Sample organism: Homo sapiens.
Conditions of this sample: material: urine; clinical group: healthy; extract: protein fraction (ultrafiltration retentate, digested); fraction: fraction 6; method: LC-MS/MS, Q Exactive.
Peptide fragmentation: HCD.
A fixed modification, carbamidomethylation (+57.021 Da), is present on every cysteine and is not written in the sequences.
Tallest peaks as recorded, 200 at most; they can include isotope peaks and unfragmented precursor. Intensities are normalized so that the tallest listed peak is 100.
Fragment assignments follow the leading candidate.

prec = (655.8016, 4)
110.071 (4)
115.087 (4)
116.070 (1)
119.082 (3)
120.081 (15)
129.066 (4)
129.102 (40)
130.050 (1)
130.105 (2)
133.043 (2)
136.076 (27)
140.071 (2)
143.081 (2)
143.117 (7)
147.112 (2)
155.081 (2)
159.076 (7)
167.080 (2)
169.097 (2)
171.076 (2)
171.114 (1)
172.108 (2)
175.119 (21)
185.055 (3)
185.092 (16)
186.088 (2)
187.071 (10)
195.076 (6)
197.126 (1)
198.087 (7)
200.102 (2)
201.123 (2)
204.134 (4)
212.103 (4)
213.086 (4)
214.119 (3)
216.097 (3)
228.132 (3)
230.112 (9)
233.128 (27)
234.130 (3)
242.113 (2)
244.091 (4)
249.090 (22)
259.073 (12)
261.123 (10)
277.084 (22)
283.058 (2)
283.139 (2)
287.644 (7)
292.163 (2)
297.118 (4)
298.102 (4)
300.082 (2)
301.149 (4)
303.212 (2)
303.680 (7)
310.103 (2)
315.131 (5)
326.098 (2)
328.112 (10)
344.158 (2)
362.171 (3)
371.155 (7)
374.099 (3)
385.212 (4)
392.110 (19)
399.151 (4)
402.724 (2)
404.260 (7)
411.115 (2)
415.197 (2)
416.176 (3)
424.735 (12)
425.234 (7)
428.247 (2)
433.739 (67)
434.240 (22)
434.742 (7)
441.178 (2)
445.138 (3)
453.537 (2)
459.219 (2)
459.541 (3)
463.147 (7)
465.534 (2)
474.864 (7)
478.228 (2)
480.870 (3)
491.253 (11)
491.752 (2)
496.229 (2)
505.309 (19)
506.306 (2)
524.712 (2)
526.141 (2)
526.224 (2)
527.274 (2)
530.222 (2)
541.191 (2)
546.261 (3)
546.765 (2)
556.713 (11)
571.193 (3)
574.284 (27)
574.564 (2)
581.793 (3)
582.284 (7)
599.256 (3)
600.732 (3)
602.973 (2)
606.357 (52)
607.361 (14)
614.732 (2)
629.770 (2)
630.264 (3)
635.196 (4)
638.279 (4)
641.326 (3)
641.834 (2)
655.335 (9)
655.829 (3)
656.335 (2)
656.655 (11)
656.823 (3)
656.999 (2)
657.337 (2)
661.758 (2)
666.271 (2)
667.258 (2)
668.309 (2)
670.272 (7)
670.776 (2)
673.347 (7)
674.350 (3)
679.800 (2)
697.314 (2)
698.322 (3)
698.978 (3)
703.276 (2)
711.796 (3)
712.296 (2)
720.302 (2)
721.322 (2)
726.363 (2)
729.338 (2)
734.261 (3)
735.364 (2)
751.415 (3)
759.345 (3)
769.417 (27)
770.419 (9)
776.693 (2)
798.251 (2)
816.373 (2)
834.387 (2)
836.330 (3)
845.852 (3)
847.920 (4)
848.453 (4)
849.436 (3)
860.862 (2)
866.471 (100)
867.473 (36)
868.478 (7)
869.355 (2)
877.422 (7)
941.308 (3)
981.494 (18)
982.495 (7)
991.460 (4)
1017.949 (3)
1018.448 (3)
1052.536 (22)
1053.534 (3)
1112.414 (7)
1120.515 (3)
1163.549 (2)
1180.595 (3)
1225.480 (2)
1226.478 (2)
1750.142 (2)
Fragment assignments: 175.119: y1 +R; 303.212: y2 +K; 404.260: y3 +T; 505.309: y4 +T; 606.357: y5 +T; 303.680: y5^2; 769.417: y6 +Y; 385.212: y6^2; 866.471: y7 +P; 433.739: y7^2; 981.494: y8 +D; 491.253: y8^2; 1052.536: y9 +A; 1180.595: y10 +Q; 641.326: y11^2 +T; 847.920: y15^2; 277.084: b2 +M(+15.99)E; 392.110: b3 +D; 463.147: b4 +A; 635.196: b6 +GD; 798.251: b7 +Y; 1112.414: b10 +KAD; 556.713: b10^2; 670.272: b12^2 +IN; 751.415: y6-H2O; 848.453: y7-H2O; 849.436: y7-NH3; 424.735: y7-H2O^2; 1163.549: y10-NH3; 581.793: y10-H2O^2; 582.284: y10-NH3^2; 213.086: b2-CH4SO; 259.073: b2-H2O; 328.112: b3-CH4SO; 374.099: b3-H2O; 399.151: b4-CH4SO; 445.138: b4-H2O; 734.261: b7-CH4SO; 661.758: b12-NH3^2; 711.796: b13-H2O^2; 869.355: b16-NH3^2; 249.090: a2; 129.066: internal AG; 159.076: internal DA-CO; 172.108: internal QA-CO; 187.071: internal DA; 198.087: internal NT-H2O; 200.102: internal QA; 212.103: internal TQ-H2O; 216.097: internal NT; 228.132: internal IN; 230.112: internal TQ; 233.128: internal PY-CO; 244.091: internal DAG; 261.123: internal PY; 283.139: internal TQA-H2O; 292.163: internal YK; 301.149: internal TQA; 315.131: internal QAD; 344.158: internal NTQ; 362.171: internal PYT; 416.176: internal TQAD; 428.247: internal KADI; 478.228: internal DYKA; 136.076: imm Y; 234.130: internal PY-CO M+1; 425.234: y7-H2O^2 M+1; 434.240: y7^2 M+1; 434.742: y7^2 M+2; 491.752: y8^2 M+1; 607.361: y5 M+1; 670.776: b12^2 M+1; 712.296: b13-H2O^2 M+1; 770.419: y6 M+1; 867.473: y7 M+1; 868.478: y7 M+2; 982.495: y8 M+1; 1053.534: y9 M+1
Possible identities:
- M(+15.99)EDAGDYKADINTQADPYTTTKR (confidence 99%)
Modified residues: oxidation on M1
Monoisotopic mass: 2619.1759 Da
Precursor mass error: +0.5 ppm
Bonds covered: 18 of 22
From protein: SLAM family member 5 (CD84, Q9UIB8)
Protein's organism: Homo sapiens
Observed mass: 2619.177 Da
Stretches of unproven order: M1-E2, G5-D6, A9-D10, I11-N12